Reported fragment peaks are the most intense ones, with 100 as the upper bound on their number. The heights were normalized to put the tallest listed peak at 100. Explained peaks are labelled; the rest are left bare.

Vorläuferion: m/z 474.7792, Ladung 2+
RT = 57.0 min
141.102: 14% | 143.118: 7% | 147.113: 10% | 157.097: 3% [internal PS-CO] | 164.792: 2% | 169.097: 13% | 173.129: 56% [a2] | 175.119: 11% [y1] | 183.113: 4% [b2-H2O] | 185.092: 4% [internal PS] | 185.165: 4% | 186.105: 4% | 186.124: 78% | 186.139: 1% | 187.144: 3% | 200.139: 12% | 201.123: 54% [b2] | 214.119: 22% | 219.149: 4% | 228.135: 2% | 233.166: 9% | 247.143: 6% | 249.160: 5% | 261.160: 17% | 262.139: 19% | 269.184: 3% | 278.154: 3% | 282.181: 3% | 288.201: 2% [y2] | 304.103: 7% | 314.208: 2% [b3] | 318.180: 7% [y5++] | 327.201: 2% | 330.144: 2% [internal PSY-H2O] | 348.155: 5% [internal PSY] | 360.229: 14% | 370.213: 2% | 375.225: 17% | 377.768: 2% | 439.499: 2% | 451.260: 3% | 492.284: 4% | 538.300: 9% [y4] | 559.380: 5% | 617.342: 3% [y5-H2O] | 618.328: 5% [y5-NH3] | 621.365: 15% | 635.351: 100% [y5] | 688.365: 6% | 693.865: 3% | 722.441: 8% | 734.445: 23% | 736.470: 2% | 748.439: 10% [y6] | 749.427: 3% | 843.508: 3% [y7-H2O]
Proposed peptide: SLIPSYIR
P(correct): 99%
Competing matches: -
Matched intensity: 44% | Cleavages seen: 5 of 7 | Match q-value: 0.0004 | Precursor neutral mass: 947.544 Da

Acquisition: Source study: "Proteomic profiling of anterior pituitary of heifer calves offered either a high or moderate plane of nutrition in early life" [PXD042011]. Sample organism: Bos taurus. Proteins were subjected to digestion with trypsin. Fragment spectra were generated by HCD and measured on Q Exactive HF.